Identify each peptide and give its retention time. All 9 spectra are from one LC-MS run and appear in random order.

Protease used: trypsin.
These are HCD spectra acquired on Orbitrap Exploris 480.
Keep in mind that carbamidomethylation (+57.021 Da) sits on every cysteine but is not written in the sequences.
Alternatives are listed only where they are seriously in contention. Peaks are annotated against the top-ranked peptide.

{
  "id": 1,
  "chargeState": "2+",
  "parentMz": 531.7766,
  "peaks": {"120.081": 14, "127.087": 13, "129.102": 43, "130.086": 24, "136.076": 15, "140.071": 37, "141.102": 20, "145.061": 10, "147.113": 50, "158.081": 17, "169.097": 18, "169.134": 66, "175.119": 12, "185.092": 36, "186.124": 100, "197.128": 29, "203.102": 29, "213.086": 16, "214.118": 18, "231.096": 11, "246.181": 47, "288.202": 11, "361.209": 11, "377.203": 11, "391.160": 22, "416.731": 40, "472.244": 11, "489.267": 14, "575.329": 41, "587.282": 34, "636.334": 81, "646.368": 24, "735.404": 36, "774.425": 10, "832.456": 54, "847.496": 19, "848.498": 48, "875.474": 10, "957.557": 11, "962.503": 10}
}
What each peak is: y1 147.113, y2 246.181, y3 361.209, y4 489.267, y5 636.334, y6 735.404, y7 832.456, y7²⁺ 416.731, b2 231.096, y1-H2O 129.102, y1-NH3 130.086, y4-NH3 472.244, b2-H2O 213.086, a2 203.102, FQD internal 391.160, PVFQD internal 587.282, imm F 120.081
Top hit: ETPVFQDVK - secure
Likely interfering peptide: VSTQAPFGVR, charge 2, m/z 531.29; its peaks: y1 175.119, y5 575.329, y6 646.368, y7 774.425, y8 875.474, y9 962.503
tR = 32.5 min

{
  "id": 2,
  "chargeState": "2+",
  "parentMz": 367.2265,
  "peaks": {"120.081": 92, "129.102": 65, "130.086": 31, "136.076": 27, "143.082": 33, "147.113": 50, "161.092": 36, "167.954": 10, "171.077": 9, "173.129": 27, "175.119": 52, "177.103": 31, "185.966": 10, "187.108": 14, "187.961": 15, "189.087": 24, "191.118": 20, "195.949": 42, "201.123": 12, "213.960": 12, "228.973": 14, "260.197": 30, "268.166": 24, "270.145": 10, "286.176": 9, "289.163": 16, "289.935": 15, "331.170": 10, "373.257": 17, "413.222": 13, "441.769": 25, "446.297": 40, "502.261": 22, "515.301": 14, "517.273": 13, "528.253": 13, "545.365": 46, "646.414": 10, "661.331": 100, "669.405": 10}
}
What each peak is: y1 147.113, y2 260.197, y4 446.297, y5 545.365, y6 646.414, b2 189.087, y1-H2O 129.102, y1-NH3 130.086, b2-H2O 171.077, b3-H2O 270.145, a2 161.092, VSV-H2O internal 268.166, VSV internal 286.176
Top hit: STVSVIK - secure
tR = 23.1 min

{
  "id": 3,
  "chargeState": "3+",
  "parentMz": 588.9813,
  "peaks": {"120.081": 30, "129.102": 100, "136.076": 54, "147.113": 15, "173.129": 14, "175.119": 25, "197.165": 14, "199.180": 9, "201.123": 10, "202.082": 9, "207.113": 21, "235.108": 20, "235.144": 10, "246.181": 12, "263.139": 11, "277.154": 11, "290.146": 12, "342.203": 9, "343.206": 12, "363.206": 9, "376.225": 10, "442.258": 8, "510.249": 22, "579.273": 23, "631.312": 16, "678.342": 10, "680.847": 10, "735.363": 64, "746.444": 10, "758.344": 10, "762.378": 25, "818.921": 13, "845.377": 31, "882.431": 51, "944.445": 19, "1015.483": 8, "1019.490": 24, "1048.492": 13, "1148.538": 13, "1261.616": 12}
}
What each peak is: y1 175.119, y5 579.273, y6 678.342, y7 735.363, y8 882.431, y9 1019.490, y9²⁺ 510.249, y10 1148.538, y11 1261.616, y11²⁺ 631.312, y12²⁺ 680.847, y13²⁺ 762.378, y14²⁺ 818.921, b6 746.444, b7²⁺ 442.258, YV-CO internal 235.144, YV internal 263.139, LY internal 277.154, VLE internal 342.203, LYV internal 376.225, imm F 120.081, imm Y 136.076
Top hit: KLYVLEHFGVSESTR - secure
tR = 39.4 min

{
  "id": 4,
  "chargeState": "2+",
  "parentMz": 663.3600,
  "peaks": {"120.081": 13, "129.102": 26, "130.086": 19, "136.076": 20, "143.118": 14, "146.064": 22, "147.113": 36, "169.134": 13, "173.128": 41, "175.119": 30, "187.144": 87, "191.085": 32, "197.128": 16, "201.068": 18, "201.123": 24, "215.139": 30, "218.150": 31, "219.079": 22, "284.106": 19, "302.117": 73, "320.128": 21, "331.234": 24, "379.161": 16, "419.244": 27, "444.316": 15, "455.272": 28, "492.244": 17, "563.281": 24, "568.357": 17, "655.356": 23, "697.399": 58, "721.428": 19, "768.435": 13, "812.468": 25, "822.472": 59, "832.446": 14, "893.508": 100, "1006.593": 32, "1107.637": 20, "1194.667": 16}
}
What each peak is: y1 147.113, y2 218.150, y3 331.234, y4 444.316, y6 721.428, y7 822.472, y8 893.508, y9 1006.593, y10 1107.637, y11 1194.667, b2 219.079, b3 320.128, y1-H2O 129.102, y1-NH3 130.086, y2-NH3 201.123, b2-H2O 201.068, b3-H2O 302.117, a2 191.085, TL-CO internal 187.144, TL-H2O internal 197.128, TL internal 215.139, TNY internal 379.161, TNYL internal 492.244, imm Y 136.076
Top hit: MSTLATNYLIAK - secure
tR = 49.6 min

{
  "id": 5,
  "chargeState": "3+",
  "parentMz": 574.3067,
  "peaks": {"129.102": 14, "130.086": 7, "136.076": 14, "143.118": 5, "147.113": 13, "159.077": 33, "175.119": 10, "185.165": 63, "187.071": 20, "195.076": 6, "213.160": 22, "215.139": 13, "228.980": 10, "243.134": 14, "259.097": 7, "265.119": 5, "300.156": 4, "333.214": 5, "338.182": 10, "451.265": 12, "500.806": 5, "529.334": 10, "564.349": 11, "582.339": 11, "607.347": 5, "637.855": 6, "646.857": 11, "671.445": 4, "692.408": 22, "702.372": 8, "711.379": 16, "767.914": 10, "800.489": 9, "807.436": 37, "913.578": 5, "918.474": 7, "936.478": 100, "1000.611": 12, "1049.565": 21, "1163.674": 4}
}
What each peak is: y1 147.113, y3 333.214, y6 671.445, y7 800.489, y8 913.578, y9 1000.611, y9²⁺ 500.806, y10 1163.674, y10²⁺ 582.339, y11²⁺ 646.857, y12²⁺ 711.379, b2 187.071, b3 300.156, y1-H2O 129.102, y1-NH3 130.086, y4-NH3²⁺ 215.139, y11-H2O²⁺ 637.855, y12-H2O²⁺ 702.372, a2 159.077, imm Y 136.076
Top hit: DALEEYSIEKPISVK - secure
tR = 44.3 min

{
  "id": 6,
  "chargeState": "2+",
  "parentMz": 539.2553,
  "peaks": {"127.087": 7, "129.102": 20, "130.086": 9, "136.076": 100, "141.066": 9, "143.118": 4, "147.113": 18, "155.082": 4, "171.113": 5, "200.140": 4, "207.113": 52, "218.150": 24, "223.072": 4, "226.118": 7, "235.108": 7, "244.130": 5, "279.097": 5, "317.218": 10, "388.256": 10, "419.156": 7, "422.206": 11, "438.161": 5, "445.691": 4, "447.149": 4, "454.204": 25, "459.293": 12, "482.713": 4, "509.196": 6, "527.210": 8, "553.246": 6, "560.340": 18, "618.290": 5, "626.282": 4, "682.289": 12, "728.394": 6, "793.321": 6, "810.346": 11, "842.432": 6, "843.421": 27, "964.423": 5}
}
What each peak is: y1 147.113, y3 422.206, y4 553.246, y5 682.289, y6 810.346, y7²⁺ 454.204, y8 964.423, y8²⁺ 482.713, b2 171.113, y1-H2O 129.102, y1-NH3 130.086, y5-CH4SO 618.290, y6-NH3 793.321, y7-NH3²⁺ 445.691, a2 143.118
Top hit: LGPQEMM[Oxidation]QK - probable; alternatively LGPQEM[Oxidation]MQK - outside chance
Too few site-determining ions to place the modification firmly.
tR = 22.6 min

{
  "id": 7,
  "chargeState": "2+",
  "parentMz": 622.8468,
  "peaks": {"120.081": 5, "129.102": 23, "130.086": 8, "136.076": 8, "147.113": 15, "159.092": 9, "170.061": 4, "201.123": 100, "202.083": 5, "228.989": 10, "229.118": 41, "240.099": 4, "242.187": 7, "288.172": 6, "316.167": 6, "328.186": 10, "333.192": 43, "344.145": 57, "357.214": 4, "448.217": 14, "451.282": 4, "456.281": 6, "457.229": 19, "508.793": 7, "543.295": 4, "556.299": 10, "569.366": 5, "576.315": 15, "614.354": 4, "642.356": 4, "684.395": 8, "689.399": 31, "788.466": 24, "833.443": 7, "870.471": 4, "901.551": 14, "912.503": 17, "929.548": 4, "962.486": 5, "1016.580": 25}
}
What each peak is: y1 147.113, y2 333.192, y3 448.217, y4 576.315, y5 689.399, y6 788.466, y7 901.551, y7²⁺ 451.282, y8 1016.580, y8²⁺ 508.793, b2 229.118, b3 344.145, b4 457.229, b5 556.299, b8 912.503, y1-H2O 129.102, y1-NH3 130.086, y2-NH3 316.167, a2 201.123, LK internal 242.187, DLV internal 328.186, LKD internal 357.214, VLKD internal 456.281, LKDW internal 543.295, imm W 159.092
Top hit: DLDLVLKDWK - secure
tR = 59.0 min

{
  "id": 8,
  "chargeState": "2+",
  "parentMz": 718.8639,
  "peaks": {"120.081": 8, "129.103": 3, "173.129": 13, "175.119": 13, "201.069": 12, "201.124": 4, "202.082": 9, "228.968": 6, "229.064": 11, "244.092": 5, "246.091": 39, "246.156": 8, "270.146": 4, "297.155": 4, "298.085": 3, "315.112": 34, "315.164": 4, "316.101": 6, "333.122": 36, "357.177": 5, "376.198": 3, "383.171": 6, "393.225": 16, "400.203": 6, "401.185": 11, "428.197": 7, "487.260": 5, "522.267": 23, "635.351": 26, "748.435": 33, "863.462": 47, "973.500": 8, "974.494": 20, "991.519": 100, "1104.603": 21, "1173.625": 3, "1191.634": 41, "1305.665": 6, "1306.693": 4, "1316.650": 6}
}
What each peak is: y1 175.119, y2 246.156, y3 393.225, y4 522.267, y5 635.351, y6 748.435, y7 863.462, y8 991.519, y9 1104.603, y10 1191.634, b2 246.091, b3 333.122, y3-NH3 376.198, y8-NH3 974.494, y8-H2O²⁺ 487.260, y10-H2O 1173.625, b2-NH3 229.064, b3-H2O 315.112, b4-H2O 428.197, SI-CO internal 173.129, SI internal 201.124, NS internal 202.082, QD internal 244.092, NSI-H2O internal 297.155, NSI internal 315.164, IQD internal 357.177, imm F 120.081
Top hit: MNSIQDLIEFAR - secure
tR = 71.1 min

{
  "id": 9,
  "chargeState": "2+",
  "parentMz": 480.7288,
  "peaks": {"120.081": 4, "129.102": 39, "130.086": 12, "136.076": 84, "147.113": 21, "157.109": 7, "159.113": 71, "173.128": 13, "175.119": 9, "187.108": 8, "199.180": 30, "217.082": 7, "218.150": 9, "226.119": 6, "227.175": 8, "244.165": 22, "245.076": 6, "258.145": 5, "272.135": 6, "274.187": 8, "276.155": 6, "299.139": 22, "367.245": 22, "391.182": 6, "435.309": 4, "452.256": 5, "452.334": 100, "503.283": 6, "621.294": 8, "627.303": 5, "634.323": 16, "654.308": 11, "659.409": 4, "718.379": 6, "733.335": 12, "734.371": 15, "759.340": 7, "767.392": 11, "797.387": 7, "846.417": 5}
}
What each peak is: y1 147.113, y2 244.165, y5 503.283, y6 634.323, y7 797.387, y1-H2O 129.102, y1-NH3 130.086, a2 299.139, imm Y 136.076
Top hit: YYMSTAPK - secure
tR = 24.0 min